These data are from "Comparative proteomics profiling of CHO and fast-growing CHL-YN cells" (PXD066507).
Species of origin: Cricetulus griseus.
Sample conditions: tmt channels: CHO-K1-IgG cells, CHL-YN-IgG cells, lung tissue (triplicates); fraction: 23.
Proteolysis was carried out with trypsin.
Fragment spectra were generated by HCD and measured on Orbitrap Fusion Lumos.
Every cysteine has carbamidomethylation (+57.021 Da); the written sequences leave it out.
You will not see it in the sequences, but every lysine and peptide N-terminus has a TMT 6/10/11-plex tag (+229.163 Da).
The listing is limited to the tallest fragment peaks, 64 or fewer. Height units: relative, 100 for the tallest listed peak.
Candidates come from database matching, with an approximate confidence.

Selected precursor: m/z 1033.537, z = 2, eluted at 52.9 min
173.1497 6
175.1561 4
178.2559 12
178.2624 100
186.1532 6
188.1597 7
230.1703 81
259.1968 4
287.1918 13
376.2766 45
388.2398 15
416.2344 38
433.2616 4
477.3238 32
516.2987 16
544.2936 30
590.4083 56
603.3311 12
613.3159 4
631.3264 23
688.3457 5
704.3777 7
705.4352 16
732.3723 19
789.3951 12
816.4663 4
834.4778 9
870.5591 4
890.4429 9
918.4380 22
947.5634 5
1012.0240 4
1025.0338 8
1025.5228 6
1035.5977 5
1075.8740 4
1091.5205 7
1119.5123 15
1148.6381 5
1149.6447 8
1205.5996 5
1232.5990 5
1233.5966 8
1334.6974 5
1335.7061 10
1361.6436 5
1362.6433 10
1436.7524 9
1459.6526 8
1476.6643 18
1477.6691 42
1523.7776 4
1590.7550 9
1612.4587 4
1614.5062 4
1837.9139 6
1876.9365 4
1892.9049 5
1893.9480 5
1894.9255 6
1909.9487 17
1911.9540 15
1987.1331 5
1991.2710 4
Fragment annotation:
376.2766	y(1)
477.3238	y(2)
590.4083	y(3)
705.4352	y(4)
834.4778	y(5)
947.5634	y(6)
1148.6381	y(8)
1334.6974	y(10)
890.4429	y(14)²⁺
287.1918	b(1)
416.2344	b(2)
544.2936	b(3)
631.3264	b(4)
732.3723	b(5)
789.3951	b(6)
918.4380	b(7)
1119.5123	b(9)
1232.5990	b(10)
1361.6436	b(11)
1476.6643	b(12)
816.4663	y(5)-H2O
613.3159	b(4)-H2O
1459.6526	b(12)-NH3
259.1968	a(1)
388.2398	a(2)
516.2987	a(3)
603.3311	a(4)
704.3777	a(5)
1091.5205	a(9)
1025.0338	precursor-NH3²⁺
230.1703	tag ion
1233.5966	b(10) isotope
Sequence: GEQSTGENSLEDLTK, confident
PTMs: only the fixed ones
Monoisotopic mass: 2065.0581 Da
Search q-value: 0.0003
Protein: ArfGAP with SH3 domain, ankyrin repeat and PH domain1 (Asap1, A0A8C2MIL4)
Residues: 440-454
Organism: Cricetulus griseus
Order not shown by the fragments: N8-S9